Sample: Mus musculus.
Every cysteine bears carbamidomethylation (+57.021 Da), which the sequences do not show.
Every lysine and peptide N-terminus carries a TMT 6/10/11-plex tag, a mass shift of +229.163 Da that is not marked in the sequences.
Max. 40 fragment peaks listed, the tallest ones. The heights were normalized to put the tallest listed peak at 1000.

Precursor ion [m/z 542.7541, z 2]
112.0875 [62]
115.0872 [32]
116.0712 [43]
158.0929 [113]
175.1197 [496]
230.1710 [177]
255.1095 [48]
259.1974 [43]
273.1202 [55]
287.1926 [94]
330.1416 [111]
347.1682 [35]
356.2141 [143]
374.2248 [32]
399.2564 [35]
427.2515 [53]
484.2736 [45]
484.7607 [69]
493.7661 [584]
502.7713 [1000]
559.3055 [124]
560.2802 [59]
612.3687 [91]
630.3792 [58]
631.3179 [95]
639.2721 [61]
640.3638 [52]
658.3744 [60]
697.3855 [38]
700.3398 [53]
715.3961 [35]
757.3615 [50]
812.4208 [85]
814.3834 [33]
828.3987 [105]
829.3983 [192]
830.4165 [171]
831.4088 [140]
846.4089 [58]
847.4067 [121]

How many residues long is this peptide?
Peptide length = 9 residues.

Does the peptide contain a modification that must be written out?
Yes, modified as follows: phosphorylation on S2.

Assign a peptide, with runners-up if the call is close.
* GS[+79.9663]AGGVGDR, probability 99%

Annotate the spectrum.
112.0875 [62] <imm R-NH3>
115.0872 [32] <?>
116.0712 [43] <?>
158.0929 [113] <y1-NH3+>
175.1197 [496] <y1+>
230.1710 [177] <whole tag>
255.1095 [48] <?>
259.1974 [43] <a1+>
273.1202 [55] <y2-NH3+>
287.1926 [94] <b1+>
330.1416 [111] <y3-NH3+>
347.1682 [35] <y3+>
356.2141 [143] <b2-H3PO4+>
374.2248 [32] <?>
399.2564 [35] <?>
427.2515 [53] <b3-H3PO4+>
484.2736 [45] <b4-H3PO4+>
484.7607 [69] <?>
493.7661 [584] <precursor-H3PO4++>
502.7713 [1000] <?>
559.3055 [124] <?>
560.2802 [59] <y6+>
612.3687 [91] <?>
630.3792 [58] <?>
631.3179 [95] <y7+>
639.2721 [61] <b5+>
640.3638 [52] <b6-H3PO4+>
658.3744 [60] <?>
697.3855 [38] <b7-H3PO4+>
700.3398 [53] <y8-H3PO4+>
715.3961 [35] <?>
757.3615 [50] <?>
812.4208 [85] <?>
814.3834 [33] <?>
828.3987 [105] <?>
829.3983 [192] <?>
830.4165 [171] <?>
831.4088 [140] <?>
846.4089 [58] <?>
847.4067 [121] <?>

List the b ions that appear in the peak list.
b1 and b5.